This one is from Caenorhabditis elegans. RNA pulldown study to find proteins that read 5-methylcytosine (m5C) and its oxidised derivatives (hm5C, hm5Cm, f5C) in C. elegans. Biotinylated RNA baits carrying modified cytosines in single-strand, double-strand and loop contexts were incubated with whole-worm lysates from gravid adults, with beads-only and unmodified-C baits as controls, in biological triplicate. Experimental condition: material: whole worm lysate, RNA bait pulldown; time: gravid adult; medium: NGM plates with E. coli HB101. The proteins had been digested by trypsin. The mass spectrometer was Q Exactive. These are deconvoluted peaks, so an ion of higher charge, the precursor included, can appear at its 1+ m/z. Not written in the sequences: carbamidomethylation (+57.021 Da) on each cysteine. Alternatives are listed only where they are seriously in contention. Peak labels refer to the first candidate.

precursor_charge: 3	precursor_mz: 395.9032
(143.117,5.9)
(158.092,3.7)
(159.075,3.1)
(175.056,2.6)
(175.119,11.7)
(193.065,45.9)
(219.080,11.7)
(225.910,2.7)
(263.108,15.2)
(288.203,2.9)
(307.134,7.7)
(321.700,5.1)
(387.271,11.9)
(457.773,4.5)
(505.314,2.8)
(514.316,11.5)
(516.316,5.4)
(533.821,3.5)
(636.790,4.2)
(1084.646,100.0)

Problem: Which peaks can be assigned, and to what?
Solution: 158.092 [y1-NH3], 159.075 [b2], 175.119 [y1], 288.203 [y2], 387.271 [y3], 457.773 [y7++], 505.314 [y8-H2O++], 514.316 [y8++], 516.316 [y4], 533.821 [y9-H2O++], 1084.646 [y9]

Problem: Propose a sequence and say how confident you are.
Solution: TGLRELEVLR
Reliability: 99%